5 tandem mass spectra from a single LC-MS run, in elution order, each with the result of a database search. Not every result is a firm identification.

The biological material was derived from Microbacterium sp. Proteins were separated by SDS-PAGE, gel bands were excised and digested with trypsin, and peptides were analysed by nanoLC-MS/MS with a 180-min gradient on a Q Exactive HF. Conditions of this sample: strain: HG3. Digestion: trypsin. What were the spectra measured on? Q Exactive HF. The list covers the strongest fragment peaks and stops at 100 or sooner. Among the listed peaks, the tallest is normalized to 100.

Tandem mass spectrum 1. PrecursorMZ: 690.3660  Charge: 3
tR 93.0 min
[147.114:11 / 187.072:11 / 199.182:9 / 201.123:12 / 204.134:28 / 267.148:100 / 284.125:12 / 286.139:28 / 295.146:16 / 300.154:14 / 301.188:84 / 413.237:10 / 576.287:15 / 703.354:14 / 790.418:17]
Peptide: GIDLAVEDGEVVAVIGPSGSGK - low, 60% or FFADLIVAQSDDAFKVPGK as its M+1 isotope - very low, 15%
Precursor neutral mass: 2068.076 Da
Peak labels (top candidate):
m/z 147.11: y1
m/z 204.13: y2
m/z 295.15: y7 2+
m/z 286.14: b3
m/z 300.15: int. DLA
m/z 413.24: int. IDLA

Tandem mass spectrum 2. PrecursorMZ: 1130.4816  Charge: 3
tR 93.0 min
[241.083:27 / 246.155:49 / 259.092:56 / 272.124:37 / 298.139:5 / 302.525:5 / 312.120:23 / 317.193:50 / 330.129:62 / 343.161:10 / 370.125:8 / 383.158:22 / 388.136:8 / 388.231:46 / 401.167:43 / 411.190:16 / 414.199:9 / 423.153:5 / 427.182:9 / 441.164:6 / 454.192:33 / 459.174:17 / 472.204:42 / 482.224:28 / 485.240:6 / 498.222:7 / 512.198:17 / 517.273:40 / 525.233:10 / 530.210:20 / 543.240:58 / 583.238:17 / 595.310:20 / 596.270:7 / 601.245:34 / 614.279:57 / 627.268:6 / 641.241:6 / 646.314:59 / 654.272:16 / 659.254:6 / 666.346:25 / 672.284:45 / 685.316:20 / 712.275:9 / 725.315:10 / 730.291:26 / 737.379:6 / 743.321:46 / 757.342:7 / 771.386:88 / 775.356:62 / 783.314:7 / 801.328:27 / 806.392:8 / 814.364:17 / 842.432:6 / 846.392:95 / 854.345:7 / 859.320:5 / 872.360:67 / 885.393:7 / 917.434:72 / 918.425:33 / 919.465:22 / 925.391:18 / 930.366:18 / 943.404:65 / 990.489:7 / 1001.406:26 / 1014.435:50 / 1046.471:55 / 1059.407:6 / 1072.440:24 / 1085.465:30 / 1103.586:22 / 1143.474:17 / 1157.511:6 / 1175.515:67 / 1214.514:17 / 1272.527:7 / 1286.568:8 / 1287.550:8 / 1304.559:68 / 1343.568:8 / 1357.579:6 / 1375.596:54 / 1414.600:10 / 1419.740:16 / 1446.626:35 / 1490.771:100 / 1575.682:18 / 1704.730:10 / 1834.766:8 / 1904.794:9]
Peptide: AAEEAAAEEAAAEEAAAEEEAAEEEAAEEEAAAR - very high, 99%
Precursor neutral mass: 3388.423 Da
Peak labels:
m/z 246.16: y2
m/z 317.19: y3
m/z 388.23: y4
m/z 517.27: y5
m/z 646.31: y6
m/z 775.36: y7
m/z 846.39: y8
m/z 917.43: y9
m/z 1046.47: y10
m/z 1175.52: y11
m/z 1304.56: y12
m/z 1375.60: y13
m/z 1446.63: y14
m/z 1575.68: y15
m/z 1704.73: y16
m/z 1904.79: y18
m/z 272.12: b3
m/z 401.17: b4
m/z 472.20: b5
m/z 543.24: b6
m/z 614.28: b7
m/z 743.32: b8
m/z 872.36: b9
m/z 943.40: b10
m/z 1014.44: b11
m/z 1085.47: b12
m/z 1214.51: b13
m/z 1343.57: b14
m/z 1414.60: b15
m/z 757.34: y7-H2O
m/z 1157.51: y11-H2O
m/z 1357.58: y13-H2O
m/z 383.16: b4-H2O
m/z 454.19: b5-H2O
m/z 525.23: b6-H2O
m/z 596.27: b7-H2O
m/z 725.32: b8-H2O
m/z 854.35: b9-H2O
m/z 925.39: b10-H2O
m/z 241.08: int. EE-H2O
m/z 259.09: int. EE
m/z 312.12: int. AEE-H2O
m/z 330.13: int. AEE
m/z 343.16: int. EAAA
m/z 370.13: int. EEE-H2O
m/z 388.14: int. EEE
m/z 459.17: int. AEEE

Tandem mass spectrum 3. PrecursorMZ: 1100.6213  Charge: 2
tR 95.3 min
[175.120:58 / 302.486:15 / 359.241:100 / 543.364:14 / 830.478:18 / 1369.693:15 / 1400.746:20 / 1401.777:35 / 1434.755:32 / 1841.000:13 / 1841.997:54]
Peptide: SGDGVIC(cam)RIMVRTVLLAAIR - low, 40% or LVEAVMRPSTTLNTIVDALR as its M+1 isotope - very low, 5%
Precursor neutral mass: 2199.228 Da
Peak labels (top candidate):
m/z 175.12: y1
m/z 359.24: y3
m/z 543.36: y5
m/z 1842.00: b17

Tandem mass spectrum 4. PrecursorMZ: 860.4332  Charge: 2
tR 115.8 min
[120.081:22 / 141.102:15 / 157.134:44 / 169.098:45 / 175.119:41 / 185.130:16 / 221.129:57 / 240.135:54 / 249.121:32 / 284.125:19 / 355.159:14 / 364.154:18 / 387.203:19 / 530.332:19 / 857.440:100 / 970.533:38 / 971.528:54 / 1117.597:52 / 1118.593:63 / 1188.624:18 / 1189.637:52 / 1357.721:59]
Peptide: TFDPAAFLPDDLLER - very high, 99%
Precursor neutral mass: 1718.852 Da
Peak labels:
m/z 175.12: y1
m/z 530.33: y4
m/z 857.44: y7
m/z 970.53: y8
m/z 1117.60: y9
m/z 1188.62: y10
m/z 249.12: b2
m/z 364.15: b3
m/z 221.13: a2
m/z 141.10: int. PA-CO
m/z 169.10: int. PA
m/z 240.14: int. PAA
m/z 284.13: int. DPA
m/z 387.20: int. PAAF
m/z 120.08: imm. F
m/z 1118.59: y9 13C

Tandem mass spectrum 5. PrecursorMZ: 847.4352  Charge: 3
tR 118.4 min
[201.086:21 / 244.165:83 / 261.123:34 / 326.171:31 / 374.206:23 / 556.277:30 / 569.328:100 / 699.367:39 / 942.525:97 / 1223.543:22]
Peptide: AEAQGVTVDEIEWAVPYLPIDPK - low, 60%
Precursor neutral mass: 2539.284 Da
Peak labels:
m/z 244.17: y2
m/z 569.33: y5
m/z 942.53: y8
m/z 201.09: b2
m/z 556.28: b6
m/z 261.12: int. PY
m/z 326.17: int. PID
m/z 374.21: int. PYL
m/z 699.37: int. PYLPID